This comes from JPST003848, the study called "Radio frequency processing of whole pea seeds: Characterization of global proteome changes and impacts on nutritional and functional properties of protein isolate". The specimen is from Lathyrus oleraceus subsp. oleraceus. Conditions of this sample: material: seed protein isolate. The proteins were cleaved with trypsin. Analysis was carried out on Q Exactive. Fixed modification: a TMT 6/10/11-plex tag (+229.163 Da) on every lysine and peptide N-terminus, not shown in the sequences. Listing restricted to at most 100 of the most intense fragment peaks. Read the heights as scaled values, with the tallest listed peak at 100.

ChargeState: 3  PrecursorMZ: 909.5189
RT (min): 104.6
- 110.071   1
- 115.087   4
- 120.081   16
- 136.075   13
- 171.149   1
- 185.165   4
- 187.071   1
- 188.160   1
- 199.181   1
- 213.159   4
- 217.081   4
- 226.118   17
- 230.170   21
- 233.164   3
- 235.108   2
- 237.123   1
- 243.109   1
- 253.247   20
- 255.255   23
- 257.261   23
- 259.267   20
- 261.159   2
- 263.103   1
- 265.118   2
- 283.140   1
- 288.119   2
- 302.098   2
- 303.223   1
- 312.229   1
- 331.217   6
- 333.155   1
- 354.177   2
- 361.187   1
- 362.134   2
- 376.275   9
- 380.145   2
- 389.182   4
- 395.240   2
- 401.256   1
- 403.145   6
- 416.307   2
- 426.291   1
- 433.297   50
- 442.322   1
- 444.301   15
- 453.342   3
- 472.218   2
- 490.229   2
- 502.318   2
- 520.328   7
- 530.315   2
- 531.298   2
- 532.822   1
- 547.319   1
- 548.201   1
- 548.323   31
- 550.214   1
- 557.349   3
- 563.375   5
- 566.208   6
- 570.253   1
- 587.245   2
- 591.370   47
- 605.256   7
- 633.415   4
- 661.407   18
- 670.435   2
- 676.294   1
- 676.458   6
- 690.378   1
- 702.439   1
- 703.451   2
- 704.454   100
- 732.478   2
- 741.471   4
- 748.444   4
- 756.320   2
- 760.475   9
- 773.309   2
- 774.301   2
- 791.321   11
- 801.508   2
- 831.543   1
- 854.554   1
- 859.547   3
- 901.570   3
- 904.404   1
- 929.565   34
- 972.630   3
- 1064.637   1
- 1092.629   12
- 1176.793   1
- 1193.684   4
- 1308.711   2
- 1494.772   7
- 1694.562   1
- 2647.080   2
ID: TLFLPQYTDADFILVVLS(+27.99)GK (45%); TIFLPQYTDADFILVVLS(+27.99)GK (45%)
Neutral mass: 2725.535 Da
Marked peaks for the first candidate:
b4 704.454
y2 433.297
b3 591.370
b6 929.565
y3 548.323
tag ion 230.170
y4 661.407
int PQ 226.118
immonium F 120.081
b2 444.301
immonium Y 136.075
b7 1092.629
y5 760.475
y1 376.275
b11 1494.772
int PQYTD 605.256
a4 676.458
int TDAD 403.145
b1 331.217
a3 563.375
b8 1193.684
int PQY 389.182
int LV 213.159
int TD 217.081
int LV-CO 185.165
a6 901.570
y6 859.547
y7 972.630
int LF-CO 233.164
int DAD 302.098
a2 416.307
int YT 265.118
b9 1308.711
b5 801.508
y3-H2O 530.315
y3-NH3 531.298
int LF 261.159
int TDA 288.119
int YTD 380.145
int YTD-H2O 362.134
int PQYT 490.229
int DF-CO 235.108
int DF 263.103
int YT-CO 237.123
int PQYTDA 676.294
a7 1064.637
int DA 187.071
a1 303.223
b2-H2O 426.291
int LVV 312.229